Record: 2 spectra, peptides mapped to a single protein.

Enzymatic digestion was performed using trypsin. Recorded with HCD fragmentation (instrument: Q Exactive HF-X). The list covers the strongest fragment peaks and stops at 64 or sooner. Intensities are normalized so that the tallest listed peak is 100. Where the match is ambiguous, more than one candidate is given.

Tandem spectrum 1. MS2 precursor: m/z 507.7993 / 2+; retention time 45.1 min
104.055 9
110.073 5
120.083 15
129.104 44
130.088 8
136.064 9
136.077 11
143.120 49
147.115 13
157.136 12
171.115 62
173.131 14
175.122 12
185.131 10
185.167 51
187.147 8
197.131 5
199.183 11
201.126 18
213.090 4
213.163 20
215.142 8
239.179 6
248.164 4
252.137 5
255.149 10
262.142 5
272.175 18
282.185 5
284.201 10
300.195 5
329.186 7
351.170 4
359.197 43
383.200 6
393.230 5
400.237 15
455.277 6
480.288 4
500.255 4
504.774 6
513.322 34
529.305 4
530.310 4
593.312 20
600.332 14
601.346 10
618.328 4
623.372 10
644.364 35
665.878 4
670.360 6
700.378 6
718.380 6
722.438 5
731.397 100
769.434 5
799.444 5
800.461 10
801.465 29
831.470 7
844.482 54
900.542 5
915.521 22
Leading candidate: VALSMIQPR 99%
Matched peaks:
104.055 9 M immonium
110.073 5 none
120.083 15 none
129.104 44 none
130.088 8 none
136.064 9 none
136.077 11 none
143.120 49 a2
147.115 13 none
157.136 12 AL-CO internal
171.115 62 b2
173.131 14 LS-CO internal
175.122 12 y1
185.131 10 AL internal
185.167 51 none
187.147 8 none
197.131 5 none
199.183 11 none
201.126 18 LS internal
213.090 4 none
213.163 20 none
215.142 8 none
239.179 6 none
248.164 4 none
252.137 5 none
255.149 10 y2-NH3
262.142 5 none
272.175 18 y2
282.185 5 none
284.201 10 b3
300.195 5 none
329.186 7 none
351.170 4 none
359.197 43 none
383.200 6 none
393.230 5 none
400.237 15 y3
455.277 6 none
480.288 4 none
500.255 4 none
504.774 6 none
513.322 34 y4
529.305 4 none
530.310 4 none
593.312 20 none
600.332 14 none
601.346 10 none
618.328 4 none
623.372 10 none
644.364 35 y5
665.878 4 none
670.360 6 none
700.378 6 none
718.380 6 none
722.438 5 none
731.397 100 y6
769.434 5 none
799.444 5 none
800.461 10 none
801.465 29 none
831.470 7 none
844.482 54 y7
900.542 5 none
915.521 22 y8
Looks chimeric with: IVSIAGIPDK [z=2] - y1 147.115, b2 213.163, y2 262.142, b3 300.195, y3 359.197, y5 529.305, y8 800.461

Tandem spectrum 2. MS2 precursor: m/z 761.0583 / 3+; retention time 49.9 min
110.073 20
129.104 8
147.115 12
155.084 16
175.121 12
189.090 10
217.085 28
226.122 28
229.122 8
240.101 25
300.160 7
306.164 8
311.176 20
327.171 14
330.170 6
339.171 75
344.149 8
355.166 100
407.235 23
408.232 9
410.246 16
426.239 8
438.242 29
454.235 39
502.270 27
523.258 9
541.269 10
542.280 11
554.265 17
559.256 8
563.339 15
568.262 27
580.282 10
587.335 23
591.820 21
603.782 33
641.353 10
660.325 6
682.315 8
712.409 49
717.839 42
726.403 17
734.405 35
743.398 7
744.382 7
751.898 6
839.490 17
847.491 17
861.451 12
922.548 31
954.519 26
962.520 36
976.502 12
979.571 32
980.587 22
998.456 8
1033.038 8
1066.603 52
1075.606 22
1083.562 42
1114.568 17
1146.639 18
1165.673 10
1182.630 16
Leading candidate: SELTEHAETHAIDIFGQNLR 99%
Matched peaks:
110.073 20 H immonium
129.104 8 none
147.115 12 none
155.084 16 none
175.121 12 y1
189.090 10 a2
217.085 28 b2
226.122 28 none
229.122 8 none
240.101 25 none
300.160 7 AID internal
306.164 8 none
311.176 20 none
327.171 14 none
330.170 6 b3
339.171 75 none
344.149 8 none
355.166 100 none
407.235 23 none
408.232 9 none
410.246 16 none
426.239 8 none
438.242 29 none
454.235 39 none
502.270 27 none
523.258 9 none
541.269 10 none
542.280 11 none
554.265 17 none
559.256 8 b10-H2O++
563.339 15 none
568.262 27 b10++
580.282 10 none
587.335 23 y5
591.820 21 none
603.782 33 b11++
641.353 10 none
660.325 6 b12++
682.315 8 none
712.409 49 none
717.839 42 b13++
726.403 17 none
734.405 35 y6
743.398 7 none
744.382 7 none
751.898 6 none
839.490 17 none
847.491 17 y7
861.451 12 y15++
922.548 31 none
954.519 26 none
962.520 36 y8
976.502 12 y17++
979.571 32 none
980.587 22 none
998.456 8 b9
1033.038 8 y18++
1066.603 52 none
1075.606 22 y9
1083.562 42 none
1114.568 17 none
1146.639 18 y10
1165.673 10 none
1182.630 16 none

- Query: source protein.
  RNA helicase transcriptional accessory protein (tex, A0A1D2LP95, Brochothrix thermosphacta).

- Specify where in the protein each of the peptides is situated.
  SELTEHAETHAIDIFGQNLR (288-307), VALSMIQPR (710-718).

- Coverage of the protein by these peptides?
  29/721 residues (4%).